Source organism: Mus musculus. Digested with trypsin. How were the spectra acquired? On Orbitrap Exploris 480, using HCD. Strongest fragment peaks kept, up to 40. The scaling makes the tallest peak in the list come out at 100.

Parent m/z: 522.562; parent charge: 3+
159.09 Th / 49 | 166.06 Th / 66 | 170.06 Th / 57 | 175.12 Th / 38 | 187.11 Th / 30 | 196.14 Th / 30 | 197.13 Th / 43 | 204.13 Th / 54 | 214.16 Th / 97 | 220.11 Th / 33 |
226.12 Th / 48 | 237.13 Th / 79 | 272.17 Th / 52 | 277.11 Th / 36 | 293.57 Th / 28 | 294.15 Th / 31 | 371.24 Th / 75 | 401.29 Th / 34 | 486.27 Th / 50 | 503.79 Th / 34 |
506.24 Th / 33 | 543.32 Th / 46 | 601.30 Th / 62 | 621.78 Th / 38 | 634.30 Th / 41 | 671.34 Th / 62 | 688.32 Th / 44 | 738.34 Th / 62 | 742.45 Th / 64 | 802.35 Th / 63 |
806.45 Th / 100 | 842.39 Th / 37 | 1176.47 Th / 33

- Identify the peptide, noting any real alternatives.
  1. NKFEDEDSDDVPR [confident]

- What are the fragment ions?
  y1 (175.12) | y2 (272.17) | y3 (371.24) | y4 (486.27) | y5 (601.30) | y10 (1176.47) | b2-NH3 (226.12)

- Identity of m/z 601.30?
  At m/z 601.30 the ion is y5, which denotes the last 5 residues (DDVPR), charge 1+.

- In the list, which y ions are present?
  y1, y2, y3, y4, y5 and y10.

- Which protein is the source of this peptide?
  RNA-binding protein 25 (Rbm25, B2RY56), residues 691 to 703.